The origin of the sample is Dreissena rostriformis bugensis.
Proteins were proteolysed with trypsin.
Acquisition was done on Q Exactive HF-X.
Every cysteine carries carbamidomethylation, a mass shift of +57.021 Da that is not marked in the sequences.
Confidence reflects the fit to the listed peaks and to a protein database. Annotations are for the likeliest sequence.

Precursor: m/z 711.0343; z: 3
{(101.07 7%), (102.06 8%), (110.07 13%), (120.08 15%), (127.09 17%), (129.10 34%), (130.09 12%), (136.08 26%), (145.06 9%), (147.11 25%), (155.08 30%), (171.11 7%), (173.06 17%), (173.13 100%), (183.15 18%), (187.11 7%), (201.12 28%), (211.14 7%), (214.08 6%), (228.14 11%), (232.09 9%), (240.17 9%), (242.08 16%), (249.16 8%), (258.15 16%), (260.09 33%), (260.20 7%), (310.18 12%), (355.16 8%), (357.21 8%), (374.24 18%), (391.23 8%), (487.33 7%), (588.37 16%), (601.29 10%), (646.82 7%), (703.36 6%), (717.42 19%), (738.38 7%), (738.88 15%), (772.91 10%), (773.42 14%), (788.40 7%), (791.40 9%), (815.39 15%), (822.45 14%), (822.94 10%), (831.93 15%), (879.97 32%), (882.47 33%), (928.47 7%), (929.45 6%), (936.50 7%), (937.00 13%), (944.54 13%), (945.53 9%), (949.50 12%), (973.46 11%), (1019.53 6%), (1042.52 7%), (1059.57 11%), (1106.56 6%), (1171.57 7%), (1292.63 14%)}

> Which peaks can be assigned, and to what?
102.06 = immonium E; 129.10 = y1-H2O; 130.09 = y1-NH3; 145.06 = a2; 147.11 = y1; 173.06 = b2; 228.14 = internal GGL; 232.09 = a3; 242.08 = b3-H2O; 258.15 = internal GSL; 260.09 = b3; 260.20 = y2; 355.16 = b4-H2O; 357.21 = y3-NH3; 374.24 = y3; 487.33 = y4; 588.37 = y5; 717.42 = y6; 772.91 = y14^2; 773.42 = y14^2 M+1; 822.45 = y15^2; 879.97 = y16^2; 936.50 = y17^2; 937.00 = y17^2 M+1; 944.54 = y9; 973.46 = b9; 1059.57 = y10

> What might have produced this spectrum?
1. DGSLDVTREVDGGLETINIK 0.99

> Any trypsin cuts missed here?
Yes, 1: after R8.

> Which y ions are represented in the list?
y1, y2, y3, y4, y5, y6, y9, y10, y14, y15, y16 and y17.

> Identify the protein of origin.
Electron transfer flavoprotein subunit beta (DPMN_075817, A0A9D3YIV6, Dreissena polymorpha), residues 157 to 176.